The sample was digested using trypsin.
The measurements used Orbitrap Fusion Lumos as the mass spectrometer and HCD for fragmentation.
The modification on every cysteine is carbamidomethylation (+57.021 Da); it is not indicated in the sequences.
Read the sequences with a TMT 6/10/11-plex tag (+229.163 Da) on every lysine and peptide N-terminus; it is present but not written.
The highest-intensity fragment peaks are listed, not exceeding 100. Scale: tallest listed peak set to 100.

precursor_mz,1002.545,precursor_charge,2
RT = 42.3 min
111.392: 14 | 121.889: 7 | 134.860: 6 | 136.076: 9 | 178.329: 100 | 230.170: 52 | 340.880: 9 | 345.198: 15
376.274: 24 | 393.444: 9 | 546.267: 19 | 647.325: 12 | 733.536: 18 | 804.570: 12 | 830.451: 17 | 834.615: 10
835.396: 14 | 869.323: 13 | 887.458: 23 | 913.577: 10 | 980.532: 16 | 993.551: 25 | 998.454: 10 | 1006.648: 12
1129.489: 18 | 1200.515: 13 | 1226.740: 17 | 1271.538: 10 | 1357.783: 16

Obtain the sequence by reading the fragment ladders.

Since the precursor at m/z 1002.545 has charge 2+, its neutral mass is 2003.075 Da.

The y series is read from the C-terminus and starts from water plus a proton (19.018):
y1 376.274: +357.256 = K(+229.16)
y2 733.536: +357.262 = K(+229.16)
y3 804.570: +71.034 = A
y5 1006.648: +202.078 = a gap that may be A + M, or D + S, or T + T (this step gives no order)
y7 1226.740: +220.092 = a gap that may be G + Y (this step gives no order)
y8 1357.783: +131.043 = M
What is left from the last y ion to MH+: 646.30 = a gap, left open

b-ion ladder, read starting at the N-terminus, from a single proton (1.007):
b1 345.198: +344.191 = D with the terminal +229.16
b3 546.267: +201.069 = a gap that may be N + S (this step gives no order)
b4 647.325: +101.058 = T
b6 835.396: +188.071 = a gap that may be G + M, or S + T (this step gives no order)
b7 998.454: +163.058 = Y
b8 1129.489: +131.035 = M
b9 1200.515: +71.026 = A
b10 1271.538: +71.023 = A
Beyond the last b ion, up to the whole peptide (MH+, less water): 714.53 = a gap consistent with K(+229.16) + K(+229.16)

b 835.396 plus y 1226.740 differs from the neutral mass plus two protons by 57.05 = G

Together the steps give D[201.069 Da]TMGYMAAKK, with each open stretch written as its mass.

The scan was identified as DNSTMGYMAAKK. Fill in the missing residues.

201.069 = NS (calculated 201.075)
Total: 2003.079 Da calculated, 2003.075 Da from the precursor.

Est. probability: 99%
Fragment ions: 136.076 = immonium Y; 230.170 = whole tag; 345.198 = b1; 376.274 = y1; 546.267 = b3; 647.325 = b4; 733.536 = y2; 804.570 = y3; 830.451 = y11 2+; 835.396 = b6; 993.551 = parent-H2O 2+; 998.454 = b7; 1006.648 = y5; 1129.489 = b8; 1200.515 = b9; 1226.740 = y7; 1271.538 = b10; 1357.783 = y8